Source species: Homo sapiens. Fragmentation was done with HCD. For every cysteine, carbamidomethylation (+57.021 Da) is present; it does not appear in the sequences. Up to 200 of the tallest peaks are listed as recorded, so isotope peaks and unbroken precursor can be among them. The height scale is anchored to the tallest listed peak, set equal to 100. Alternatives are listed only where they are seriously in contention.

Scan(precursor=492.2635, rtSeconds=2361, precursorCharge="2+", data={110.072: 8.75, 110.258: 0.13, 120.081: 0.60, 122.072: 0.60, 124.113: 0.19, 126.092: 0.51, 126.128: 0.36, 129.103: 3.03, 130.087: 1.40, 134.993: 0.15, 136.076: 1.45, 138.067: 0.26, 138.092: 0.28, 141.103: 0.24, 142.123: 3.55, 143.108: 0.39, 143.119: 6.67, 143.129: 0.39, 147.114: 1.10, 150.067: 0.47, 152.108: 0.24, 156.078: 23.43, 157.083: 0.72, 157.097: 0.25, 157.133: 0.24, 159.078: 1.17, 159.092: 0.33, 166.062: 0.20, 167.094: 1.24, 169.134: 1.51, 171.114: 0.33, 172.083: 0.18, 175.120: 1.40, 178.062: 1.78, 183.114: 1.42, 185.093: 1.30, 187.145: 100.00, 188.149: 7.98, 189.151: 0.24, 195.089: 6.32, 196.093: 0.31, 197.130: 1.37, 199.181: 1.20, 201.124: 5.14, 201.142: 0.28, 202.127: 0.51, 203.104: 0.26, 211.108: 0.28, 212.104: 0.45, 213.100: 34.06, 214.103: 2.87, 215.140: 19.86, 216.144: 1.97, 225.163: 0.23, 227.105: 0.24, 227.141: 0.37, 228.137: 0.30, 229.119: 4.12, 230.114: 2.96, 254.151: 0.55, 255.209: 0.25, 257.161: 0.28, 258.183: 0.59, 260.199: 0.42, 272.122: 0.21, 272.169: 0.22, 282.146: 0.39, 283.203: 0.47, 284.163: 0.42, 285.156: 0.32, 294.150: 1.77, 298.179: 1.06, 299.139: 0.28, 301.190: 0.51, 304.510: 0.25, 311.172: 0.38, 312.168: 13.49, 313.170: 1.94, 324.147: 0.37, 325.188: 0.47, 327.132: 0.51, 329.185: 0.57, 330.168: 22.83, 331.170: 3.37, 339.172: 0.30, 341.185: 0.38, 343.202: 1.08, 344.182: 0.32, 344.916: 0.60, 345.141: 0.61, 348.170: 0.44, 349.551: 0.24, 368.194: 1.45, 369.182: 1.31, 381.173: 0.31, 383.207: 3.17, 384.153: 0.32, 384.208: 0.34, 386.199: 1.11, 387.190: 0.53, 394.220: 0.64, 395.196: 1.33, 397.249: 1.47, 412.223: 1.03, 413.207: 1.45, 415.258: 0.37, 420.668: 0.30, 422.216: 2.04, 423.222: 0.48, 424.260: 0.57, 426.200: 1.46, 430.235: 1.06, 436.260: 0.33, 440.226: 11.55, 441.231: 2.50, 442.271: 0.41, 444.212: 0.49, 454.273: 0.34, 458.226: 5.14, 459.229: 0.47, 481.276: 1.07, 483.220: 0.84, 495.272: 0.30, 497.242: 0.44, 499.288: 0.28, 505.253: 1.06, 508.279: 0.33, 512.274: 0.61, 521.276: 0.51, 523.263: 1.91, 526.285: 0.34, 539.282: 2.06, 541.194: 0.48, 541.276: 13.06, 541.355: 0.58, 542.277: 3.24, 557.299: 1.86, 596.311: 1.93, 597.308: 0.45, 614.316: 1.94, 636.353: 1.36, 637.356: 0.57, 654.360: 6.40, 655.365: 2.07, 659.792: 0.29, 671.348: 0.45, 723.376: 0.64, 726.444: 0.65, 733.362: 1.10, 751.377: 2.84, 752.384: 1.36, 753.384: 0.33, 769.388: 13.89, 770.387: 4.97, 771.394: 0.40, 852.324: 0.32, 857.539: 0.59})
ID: TLDLTGAVGH
Posterior probability: 0.99
Chemical formula: C42H70N12O15 | Calculated monoisotopic mass: 982.5084 Da | Backbone bonds with an ion: 8 of 9 | Precursor neutral mass: 982.512 Da
Peak assignments: 110.072 (imm(H)) | 129.103 (VG-CO internal) | 138.067 (y1-H2O) | 143.119 (AV-CO internal) | 156.078 (y1) | 157.083 (y1 isotope) | 157.097 (VG internal) | 159.078 (TG internal) | 171.114 (AV internal) | 187.145 (a2) | 188.149 (a2 isotope) | 189.151 (a2 2nd isotope) | 195.089 (y2-H2O) | 196.093 (y2-H2O isotope) | 197.130 (b2-H2O) | 201.124 (LD-CO internal) | 202.127 (LD-CO internal isotope) | 212.104 (TGA-H2O internal) | 213.100 (y2) | 214.103 (y2 isotope) | 215.140 (b2) | 216.144 (b2 isotope) | 228.137 (GAV internal) | 229.119 (LD internal) | 230.114 (TGA internal) | 285.156 (GAVG internal) | 312.168 (y3) | 313.170 (y3 isotope) | 329.185 (TGAV internal) | 330.168 (b3) | 331.170 (b3 isotope) | 343.202 (LTGA internal) | 383.207 (y4) | 384.208 (y4 isotope) | 387.190 (DLTG internal) | 440.226 (y5) | 441.231 (y5 isotope) | 523.263 (y6-H2O) | 526.285 (b5-H2O) | 541.276 (y6) | 542.277 (y6 isotope) | 636.353 (y7-H2O) | 637.356 (y7-H2O isotope) | 654.360 (y7) | 655.365 (y7 isotope) | 751.377 (y8-H2O) | 752.384 (y8-H2O isotope) | 753.384 (y8-H2O 2nd isotope) | 769.388 (y8) | 770.387 (y8 isotope) | 771.394 (y8 2nd isotope)